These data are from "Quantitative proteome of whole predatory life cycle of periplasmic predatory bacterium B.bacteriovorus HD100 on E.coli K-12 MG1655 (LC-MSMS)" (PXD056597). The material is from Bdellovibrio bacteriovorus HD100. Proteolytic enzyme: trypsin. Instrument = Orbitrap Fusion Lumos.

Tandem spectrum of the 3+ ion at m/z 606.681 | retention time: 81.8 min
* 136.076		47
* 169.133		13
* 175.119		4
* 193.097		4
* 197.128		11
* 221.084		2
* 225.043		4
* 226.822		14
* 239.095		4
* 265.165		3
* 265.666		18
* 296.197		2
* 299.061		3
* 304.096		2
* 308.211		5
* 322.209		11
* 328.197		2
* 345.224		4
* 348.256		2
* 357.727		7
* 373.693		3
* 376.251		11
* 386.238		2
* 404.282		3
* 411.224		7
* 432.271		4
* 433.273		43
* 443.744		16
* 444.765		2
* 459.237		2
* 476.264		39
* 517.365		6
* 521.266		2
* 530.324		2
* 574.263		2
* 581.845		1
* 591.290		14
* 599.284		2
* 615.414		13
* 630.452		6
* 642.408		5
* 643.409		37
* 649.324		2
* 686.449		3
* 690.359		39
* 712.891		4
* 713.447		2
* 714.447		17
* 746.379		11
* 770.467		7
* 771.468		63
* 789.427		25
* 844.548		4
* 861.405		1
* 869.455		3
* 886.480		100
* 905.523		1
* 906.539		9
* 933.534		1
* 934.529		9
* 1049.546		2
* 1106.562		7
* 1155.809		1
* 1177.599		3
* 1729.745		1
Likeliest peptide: (+304.21)-VLLVDLDPQSSATR
Confidence: 90%
Mods: a TMTpro tag on the N-terminus
Formula: C73[13C]7H137N19[15N]2O26
Theoretical neutral mass: 1817.0219 Da
Matched intensity: 6%
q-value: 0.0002
From protein: Chromosome partitioning protein ParA (B9G79_07560, A0A1Z3N7K3)
Measured neutral mass: 1817.021 Da
Residues the ladder does not order: V4-D5, S10-T13
Fragment ions: 175.119 y1 | 373.693 y7 2+ | 404.282 b1 | 517.365 b2 | 521.266 y5 | 630.452 b3 | 649.324 y6 | 746.379 y7 | 844.548 b5 | 861.405 y8
Likely also present: (+304.21)-AGPLAGYPVVDMGIR/3 at m/z 607.34, with 345.224 y3 | 433.273 b2 | 476.264 y4 | 530.324 b3 | 591.290 y5 | 643.409 b4 | 690.359 y6 | 714.447 b5 | 771.468 b6 | 789.427 y7 | 886.480 y8 | 934.529 b7 | 1049.546 y9 | 1106.562 y10 | 1177.599 y11